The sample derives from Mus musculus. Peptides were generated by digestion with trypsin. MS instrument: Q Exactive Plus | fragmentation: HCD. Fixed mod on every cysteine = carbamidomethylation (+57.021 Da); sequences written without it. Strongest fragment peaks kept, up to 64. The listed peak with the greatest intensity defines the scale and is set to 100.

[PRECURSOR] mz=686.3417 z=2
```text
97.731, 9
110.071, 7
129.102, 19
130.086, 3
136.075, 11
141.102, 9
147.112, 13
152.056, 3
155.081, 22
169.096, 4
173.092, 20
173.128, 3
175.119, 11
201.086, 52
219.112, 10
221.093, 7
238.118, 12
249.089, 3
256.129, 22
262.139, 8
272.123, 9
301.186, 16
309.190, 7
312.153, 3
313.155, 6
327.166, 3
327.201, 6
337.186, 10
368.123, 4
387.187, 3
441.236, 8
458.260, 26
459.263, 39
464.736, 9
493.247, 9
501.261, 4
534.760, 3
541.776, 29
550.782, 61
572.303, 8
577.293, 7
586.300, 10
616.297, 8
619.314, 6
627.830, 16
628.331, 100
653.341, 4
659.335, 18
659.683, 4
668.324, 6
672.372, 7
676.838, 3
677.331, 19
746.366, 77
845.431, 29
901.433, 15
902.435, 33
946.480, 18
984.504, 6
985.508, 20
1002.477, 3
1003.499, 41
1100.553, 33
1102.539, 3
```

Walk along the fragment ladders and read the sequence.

The uncharged mass of the precursor at m/z 686.3417 (2+) is 1370.669 Da.

y-ion ladder, read starting at the C-terminus, from H2O plus a proton (19.018):
y1 147.112: +128.094 = K
y3 301.186: +154.074 = a gap consistent with G + P
y5 501.261: +200.075 = a gap consistent with A + E
y6 572.303: +71.042 = A
y7 659.335: +87.032 = S
y8 746.366: +87.031 = S
y9 845.431: +99.065 = V
y10 946.480: +101.049 = T
y11 1003.499: +57.019 = G
y12 1100.553: +97.054 = P
Subtracting the last y ion from MH+: 271.12 = a gap consistent with D + R

The b series is read from the N-terminus and starts from a proton (1.007):
b2 201.086: +200.079 = a gap consistent with A + E
b3 272.123: +71.037 = A

That gives {200.079}APGTVSSA{200.075}{154.074}K; these steps do not settle the rest.

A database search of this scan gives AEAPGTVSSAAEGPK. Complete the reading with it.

AE weighs 200.080, for the gap of 200.079.
AE weighs 200.080, for the gap of 200.075.
GP weighs 154.074, for the gap of 154.074.
The whole peptide comes to 1370.668 Da, against 1370.669 measured.

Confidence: near certain, 99%
Fragment matches: 147.112: y1, 301.186: y3, 501.261: y5, 572.303: y6, 659.335: y7, 746.366: y8, 845.431: y9, 946.480: y10, 1003.499: y11, 1100.553: y12, 550.782: y12 2+, 586.300: y13 2+, 201.086: b2, 272.123: b3, 129.102: y1-H2O, 130.086: y1-NH3, 464.736: y10-H2O 2+, 493.247: y11-H2O 2+, 541.776: y12-H2O 2+, 577.293: y13-H2O 2+, 173.092: a2, 677.331: parent-H2O 2+, 141.102: int AP-CO, 155.081: int PG, 169.096: int AP, 238.118: int PGT-H2O, 256.129: int PGT, 327.166: int APGT